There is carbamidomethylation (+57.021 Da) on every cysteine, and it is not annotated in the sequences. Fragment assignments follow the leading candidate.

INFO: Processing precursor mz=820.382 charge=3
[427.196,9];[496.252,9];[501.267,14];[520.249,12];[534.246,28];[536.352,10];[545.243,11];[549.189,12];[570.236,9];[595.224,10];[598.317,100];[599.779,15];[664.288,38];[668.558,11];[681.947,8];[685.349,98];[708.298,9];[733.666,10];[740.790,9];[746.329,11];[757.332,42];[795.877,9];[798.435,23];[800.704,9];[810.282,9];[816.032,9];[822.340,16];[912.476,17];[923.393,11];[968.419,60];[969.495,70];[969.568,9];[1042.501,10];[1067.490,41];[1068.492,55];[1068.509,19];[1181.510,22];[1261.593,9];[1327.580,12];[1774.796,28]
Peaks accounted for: [(501.27, "y4"), (598.32, "y5 +P"), (685.35, "y6 +S"), (798.44, "y7 +I"), (912.48, "y8 +N"), (969.50, "y9 +G"), (1261.59, "y11 +EY"), (545.24, "b4"), (757.33, "b6 +PD"), (968.42, "b8 +PN"), (1067.49, "b9 +V"), (534.25, "b9++"), (599.78, "b10++ +M"), (1327.58, "b11 +E"), (664.29, "b11++"), (1774.80, "b15"), (1181.51, "b10-NH3"), (822.34, "b14-H2O++")]
Interpretation: RVECPDPNVMEYGNISPPQEK [99%]
PTMs: only the fixed ones | Bond coverage: 12 of 20 | Protein: C3/C5 convertase (LOC116064868, A0A8C9YEC5) | Position in protein: 89-109 | Measured neutral mass: 2458.124 Da

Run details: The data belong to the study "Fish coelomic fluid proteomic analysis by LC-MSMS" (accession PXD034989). The sample was digested using trypsin. Source instrument: timsTOF Pro.